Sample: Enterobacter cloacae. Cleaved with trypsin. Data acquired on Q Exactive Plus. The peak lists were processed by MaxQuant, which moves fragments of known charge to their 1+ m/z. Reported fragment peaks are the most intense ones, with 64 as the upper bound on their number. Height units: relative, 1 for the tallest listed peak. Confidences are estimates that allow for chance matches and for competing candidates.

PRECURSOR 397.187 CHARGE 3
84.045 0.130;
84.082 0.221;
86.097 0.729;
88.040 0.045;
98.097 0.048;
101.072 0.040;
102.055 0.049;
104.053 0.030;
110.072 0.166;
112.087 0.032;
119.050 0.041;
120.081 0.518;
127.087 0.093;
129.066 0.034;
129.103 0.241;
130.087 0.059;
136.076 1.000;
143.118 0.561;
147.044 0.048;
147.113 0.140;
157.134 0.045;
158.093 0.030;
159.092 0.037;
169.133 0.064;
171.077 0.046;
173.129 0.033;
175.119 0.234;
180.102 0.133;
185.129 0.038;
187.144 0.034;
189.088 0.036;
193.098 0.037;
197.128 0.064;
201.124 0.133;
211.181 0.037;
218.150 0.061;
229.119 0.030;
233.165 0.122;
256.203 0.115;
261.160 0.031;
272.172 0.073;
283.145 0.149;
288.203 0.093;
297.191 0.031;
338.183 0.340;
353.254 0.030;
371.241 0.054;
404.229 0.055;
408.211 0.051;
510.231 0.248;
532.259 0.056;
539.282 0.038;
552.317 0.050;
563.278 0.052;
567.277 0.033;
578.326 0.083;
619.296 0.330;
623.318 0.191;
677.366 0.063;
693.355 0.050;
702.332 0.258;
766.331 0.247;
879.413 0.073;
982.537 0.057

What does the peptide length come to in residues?
Its length is 9 residues.

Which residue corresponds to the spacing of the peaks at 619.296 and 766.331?
With a residue mass of 147.035, methionine (M) with oxidation matches the gap of 147.035.

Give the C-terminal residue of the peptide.
Arginine (R)

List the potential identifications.
YFLM(+15.99)SGHYR (prob. 0.99)

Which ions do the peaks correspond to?
86.097 (imm. L/I), 104.053 (imm. M), 110.072 (imm. H), 112.087 (imm. R-17), 120.081 (imm. F), 136.076 (imm. Y), 158.093 (y(1)-17), 175.119 (y(1)), 233.165 (internal-FL-28), 261.160 (internal-FL), 283.145 (a(2)), 338.183 (y(2)), 532.259 (y(4)), 619.296 (y(5)), 702.332 (y(6)-64), 766.331 (y(6)), 879.413 (y(7))

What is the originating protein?
Cysteine--tRNA ligase (cysS, A0A421ILF2), residues 291 to 299; it is shared, with other genes numbering 1.

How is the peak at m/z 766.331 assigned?
m/z 766.331 is assigned as y(6), that is, the last 6 residues (MSGHYR), charge 1+.